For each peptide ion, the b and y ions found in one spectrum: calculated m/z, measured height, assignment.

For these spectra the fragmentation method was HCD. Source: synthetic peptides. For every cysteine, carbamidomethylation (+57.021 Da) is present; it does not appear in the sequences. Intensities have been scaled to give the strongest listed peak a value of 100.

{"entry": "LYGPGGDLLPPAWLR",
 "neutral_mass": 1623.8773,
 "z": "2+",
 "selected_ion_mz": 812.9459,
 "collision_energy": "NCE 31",
 "Mz": [175.1190,277.1547,288.2030,334.1761,474.2823,642.3722,646.3615,660.2988,674.8723,739.4250,756.4039,773.3828,852.5090,886.4669,965.5931,1080.6200,1137.6415,1194.6630,1291.7157,1348.7372,1511.8005],
 "height": [3,2,1,2,2,5,5,2,4,100,2,4,16,2,12,5,5,7,4,8,1],
 "ann": ["y1","b2","y2","b3","y3","y5","y12²⁺","b7","y13²⁺","y6","y14²⁺","b8","y7","b9","y8","y9","y10","y11","y12","y13","y14"]}

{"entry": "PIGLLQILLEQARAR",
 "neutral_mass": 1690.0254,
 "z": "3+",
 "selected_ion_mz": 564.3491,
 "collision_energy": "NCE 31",
 "Mz": [175.1190,211.1441,268.1656,301.1801,381.2496,422.2434,478.7854,494.3337,535.3275,599.3568,655.8988,712.4408,740.9515,797.4936],
 "height": [2,10,5,1,3,1,2,1,4,9,16,5,100,27],
 "ann": ["y1","b2","b3","y5²⁺","b4","y7²⁺","y8²⁺","b5","y9²⁺","y10²⁺","y11²⁺","y12²⁺","y13²⁺","y14²⁺"]}

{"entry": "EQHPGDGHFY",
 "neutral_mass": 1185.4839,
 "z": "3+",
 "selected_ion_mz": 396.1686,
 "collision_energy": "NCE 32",
 "Mz": [182.0812,258.1085,329.1496,395.1674,396.6692,429.6781,465.1987,466.2085,523.2300,638.2569,695.2784,721.2900,792.3311,858.3489],
 "height": [93,4,74,28,57,4,48,28,32,20,60,12,100,4],
 "ann": ["y1","b2","y2","b3","y7²⁺","b8²⁺","y8²⁺","y3","y4","y5","y6","b7","y7","b8"]}

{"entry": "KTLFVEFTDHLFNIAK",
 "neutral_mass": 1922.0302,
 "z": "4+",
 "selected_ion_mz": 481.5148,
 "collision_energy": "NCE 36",
 "Mz": [147.1128,218.1499,230.1499,331.2340,343.2340,421.7478,445.2769,490.3024,529.7851,589.3708,592.3453,603.3193,667.8406,705.4294,957.5153],
 "height": [63,66,19,7,28,28,24,100,30,36,51,28,8,34,17],
 "ann": ["y1","y2","b2","y3","b3","y7²⁺","y4","b4","y9²⁺","b5","y5","y10²⁺","y11²⁺","y6","y8"]}

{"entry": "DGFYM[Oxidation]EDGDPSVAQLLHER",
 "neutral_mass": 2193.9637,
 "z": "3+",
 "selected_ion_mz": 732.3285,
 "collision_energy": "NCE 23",
 "Mz": [173.0557,175.1190,304.1616,320.1241,398.2272,433.7458,441.2205,483.1874,554.3045,575.3224,630.2228,632.8359,661.3466,667.3886,718.8600,759.2654,783.3813,795.4471,856.8990,866.4843,874.2924,938.4307,1011.9649,1149.6375],
 "height": [1,2,2,39,1,2,5,14,4,27,16,2,23,3,46,7,85,3,100,7,3,59,1,7],
 "ann": ["b2","y1","y2","b3","y6²⁺","y7²⁺","y3","b4","y4","y10²⁺","b5","y11²⁺","y12²⁺","y5","y13²⁺","b6","y14²⁺","y6","y15²⁺","y7","b7","y16²⁺","y17²⁺","y10"]}

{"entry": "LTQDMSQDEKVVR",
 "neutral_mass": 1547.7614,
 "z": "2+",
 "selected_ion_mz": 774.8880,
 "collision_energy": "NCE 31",
 "Mz": [175.1190,215.1390,274.1874,343.1976,373.2558,458.2245,480.7591,501.3507,546.2793,589.2650,603.7928,630.3933,667.8221,676.2971,718.3459,745.4203,873.4789,919.3826,960.5109,1091.5514,1176.5201,1206.5784,1275.5885,1334.6368,1374.6570,1435.6846],
 "height": [35,22,22,3,22,34,6,18,21,7,18,30,68,3,93,31,36,4,100,55,4,82,7,29,5,6],
 "ann": ["y1","b2","y2","b3","y3","b4","y8²⁺","y4","y9²⁺","b5","y10²⁺","y5","y11²⁺","b6","y12²⁺","y6","y7","b8","y8","y9","b10","y10","b11","y11","b12","y12"]}

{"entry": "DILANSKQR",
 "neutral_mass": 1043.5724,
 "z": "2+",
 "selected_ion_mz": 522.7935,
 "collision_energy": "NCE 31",
 "Mz": [175.1190,229.1183,303.1775,316.6774,342.2024,352.1959,408.7379,413.2395,431.2725,465.2800,518.3045,527.2824,614.3144,632.3475,703.3846,816.4686],
 "height": [8,59,7,9,22,21,75,4,7,10,19,1,2,56,100,81],
 "ann": ["y1","b2","y2","y5²⁺","b3","y6²⁺","y7²⁺","b4","y3","y8²⁺","y4","b5","b6","y5","y6","y7"]}

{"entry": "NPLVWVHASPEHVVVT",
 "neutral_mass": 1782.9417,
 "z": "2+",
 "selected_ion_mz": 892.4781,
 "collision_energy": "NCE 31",
 "Mz": [110.0706,120.0655,212.1030,219.1339,325.1870,424.2554,554.3297,610.3348,615.8170,684.3464,709.4032,730.3882,733.8806,780.4250,783.4148,832.9490,846.4621,867.4570,917.4992,938.4942,1004.5312,1075.5531,1174.6215,1230.6266,1360.7008,1367.6855],
 "height": [32,4,28,7,69,45,5,22,4,100,10,6,61,11,48,16,10,5,11,6,12,17,10,23,15,7],
 "ann": ["imm H","y1","b2","y2","b3","b4","y5","b5","b11²⁺","b12²⁺","b6","y13²⁺","b13²⁺","y7","b14²⁺","b15²⁺","b7","y8","b8","y9","b9","y10","y11","b11","y12","b12"]}

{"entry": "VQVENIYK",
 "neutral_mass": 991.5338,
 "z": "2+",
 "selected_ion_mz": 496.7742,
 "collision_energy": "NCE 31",
 "Mz": [147.1128,228.1343,310.1761,327.2027,423.2602,447.2400,456.2453,537.3031,570.2882,666.3457,765.4141,893.4727],
 "height": [28,69,23,4,5,5,11,15,2,30,100,17],
 "ann": ["y1","b2","y2","b3","y3","y7²⁺","b4","y4","b5","y5","y6","y7"]}

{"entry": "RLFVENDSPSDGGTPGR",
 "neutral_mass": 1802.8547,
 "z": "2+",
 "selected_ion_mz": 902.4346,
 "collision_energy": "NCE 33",
 "Mz": [175.1190,270.1924,329.1932,516.3293,544.2838,645.3719,659.3071,659.3107,843.3955,874.4418,930.4276,961.4738,1045.4545,1159.4974,1260.5854,1288.5400,1475.6761,1647.7609],
 "height": [8,1,12,1,100,12,4,4,9,73,63,10,3,10,54,2,7,2],
 "ann": ["y1","b2","y3","b4","y6","b5","b12²⁺","y7","y9","b7","y10","b8","y11","y12","b11","y13","b14","y16"]}

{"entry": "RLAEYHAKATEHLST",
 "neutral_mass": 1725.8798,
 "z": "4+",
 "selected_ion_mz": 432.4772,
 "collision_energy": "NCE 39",
 "Mz": [120.0655,207.0975,270.1924,341.2296,379.6876,385.7008,421.2194,424.2228,457.2405,469.9091,470.2722,479.2536,485.2669,520.7855,571.3093,633.3355,635.8306,704.3600,770.3944,841.4315,969.5265,1040.5636],
 "height": [58,16,16,29,1,42,14,1,2,14,100,1,8,6,4,75,6,5,11,9,2,1],
 "ann": ["y1","y2","b2","b3","y7²⁺","b6²⁺","b7²⁺","b11³⁺","y4","b12³⁺","b4","y9²⁺","b8²⁺","b9²⁺","b10²⁺","b5","b11²⁺","b12²⁺","b6","b7","b8","b9"]}

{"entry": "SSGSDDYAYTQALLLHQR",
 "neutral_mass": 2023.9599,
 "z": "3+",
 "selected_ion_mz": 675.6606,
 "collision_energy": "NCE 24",
 "Mz": [175.0713,175.1190,232.0928,277.1639,303.1775,319.1248,390.2480,434.1518,440.2365,540.3196,549.1787,553.3205,621.8513,657.3699,666.4045,738.9016,779.4886,796.4150,850.5258,853.9285,897.4445,925.9552,969.4713,978.5844,1079.6320,1242.6953],
 "height": [37,6,3,3,6,6,3,4,14,9,4,12,18,38,11,31,7,28,7,31,29,100,5,4,6,4],
 "ann": ["b2","y1","b3","y4²⁺","y2","b4","y6²⁺","b5","y3","y9²⁺","b6","y4","y10²⁺","y11²⁺","y5","y12²⁺","y6","y13²⁺","y7","y14²⁺","y15²⁺","y16²⁺","y17²⁺","y8","y9","y10"]}